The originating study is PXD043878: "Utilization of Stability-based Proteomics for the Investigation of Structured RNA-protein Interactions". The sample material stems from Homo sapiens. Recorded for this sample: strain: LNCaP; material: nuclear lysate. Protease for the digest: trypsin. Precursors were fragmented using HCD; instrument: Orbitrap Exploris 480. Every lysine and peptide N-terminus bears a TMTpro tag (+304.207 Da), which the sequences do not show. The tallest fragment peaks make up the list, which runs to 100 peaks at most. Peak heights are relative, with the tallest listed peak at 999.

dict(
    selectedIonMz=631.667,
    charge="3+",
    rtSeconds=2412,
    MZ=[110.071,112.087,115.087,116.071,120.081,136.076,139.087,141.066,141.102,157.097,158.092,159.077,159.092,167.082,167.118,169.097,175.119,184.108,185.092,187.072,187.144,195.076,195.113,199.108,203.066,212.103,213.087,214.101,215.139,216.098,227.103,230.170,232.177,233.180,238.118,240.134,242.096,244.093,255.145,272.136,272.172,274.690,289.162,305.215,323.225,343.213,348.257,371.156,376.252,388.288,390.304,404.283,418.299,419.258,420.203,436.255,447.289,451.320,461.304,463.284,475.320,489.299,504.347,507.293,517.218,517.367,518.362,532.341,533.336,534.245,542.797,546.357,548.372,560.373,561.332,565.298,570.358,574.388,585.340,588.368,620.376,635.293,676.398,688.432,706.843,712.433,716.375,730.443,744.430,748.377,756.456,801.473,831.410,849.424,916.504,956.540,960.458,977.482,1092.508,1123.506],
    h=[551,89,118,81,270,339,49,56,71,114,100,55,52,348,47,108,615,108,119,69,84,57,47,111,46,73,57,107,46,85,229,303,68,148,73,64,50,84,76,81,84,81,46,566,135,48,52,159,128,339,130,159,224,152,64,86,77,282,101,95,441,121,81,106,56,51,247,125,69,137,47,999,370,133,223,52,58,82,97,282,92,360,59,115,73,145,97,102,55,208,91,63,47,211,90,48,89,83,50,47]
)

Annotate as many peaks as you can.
{"y1 +R": 175.119, "y2 +N": 289.162, "y3 +M": 420.203, "y4 +N": 534.245, "y5 +T": 635.293, "y6 +L": 748.377, "y7 +T": 849.424, "y8 +Q": 977.482, "y9 +D": 1092.508, "b1 +I": 418.299, "b2 +G": 475.320, "b3 +A": 546.357, "b5 +PS": 730.443, "b6 +A": 801.473, "b7 +D": 916.504, "y1-NH3": 158.092, "y2-NH3": 272.136, "y4-NH3": 517.218, "y7-H2O": 831.410, "y8-NH3": 960.458, "b5-H2O": 712.433, "a1": 390.304, "a3": 518.362, "PSAD internal": 371.156, "imm R-NH3": 112.087, "cleaved tag": 305.215}

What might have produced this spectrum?
IGAPSADQTLTNMNR
Est. probability: 0.99

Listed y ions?
y1, y2, y3, y4, y5, y6, y7, y8 and y9.

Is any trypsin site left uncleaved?
No, none.